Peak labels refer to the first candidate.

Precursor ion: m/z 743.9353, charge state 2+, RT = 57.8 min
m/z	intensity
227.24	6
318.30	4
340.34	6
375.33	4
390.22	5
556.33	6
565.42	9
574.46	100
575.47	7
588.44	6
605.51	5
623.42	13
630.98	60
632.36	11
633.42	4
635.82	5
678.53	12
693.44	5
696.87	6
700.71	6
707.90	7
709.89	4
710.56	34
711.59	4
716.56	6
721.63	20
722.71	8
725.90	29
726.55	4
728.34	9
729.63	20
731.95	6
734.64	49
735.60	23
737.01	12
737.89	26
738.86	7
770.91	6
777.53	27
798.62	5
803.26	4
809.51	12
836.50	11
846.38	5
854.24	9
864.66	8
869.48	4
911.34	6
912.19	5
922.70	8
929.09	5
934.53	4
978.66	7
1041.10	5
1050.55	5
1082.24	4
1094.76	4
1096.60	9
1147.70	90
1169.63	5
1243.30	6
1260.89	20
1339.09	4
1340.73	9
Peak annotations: 318.30 -> y3, 375.33 -> y4, 623.42 -> y6, 710.56 -> y7, 809.51 -> y8, 922.70 -> y9, 1050.55 -> y10, 1147.70 -> y11, 574.46 -> y11^2, 1260.89 -> y12, 630.98 -> y12^2, 227.24 -> b2, 340.34 -> b3, 565.42 -> b5, 678.53 -> b6, 777.53 -> b7, 864.66 -> b8, 1169.63 -> b11, 1340.73 -> b13, 693.44 -> y7-NH3, 1094.76 -> b10-H2O, 734.64 -> prec-H2O^2, 711.59 -> y7 13C
Possible peptides:
1. LLLPQIVSTFGGNK, 0.50
2. LLLPQLVSTFGGNK, 0.50
Mass alone cannot separate the I and L versions.
Neutral mass: 1485.856 Da

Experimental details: The digesting enzyme was trypsin. Spectra from LTQ Orbitrap. Fragment masses are of low resolution, good to about 0.5 m/z.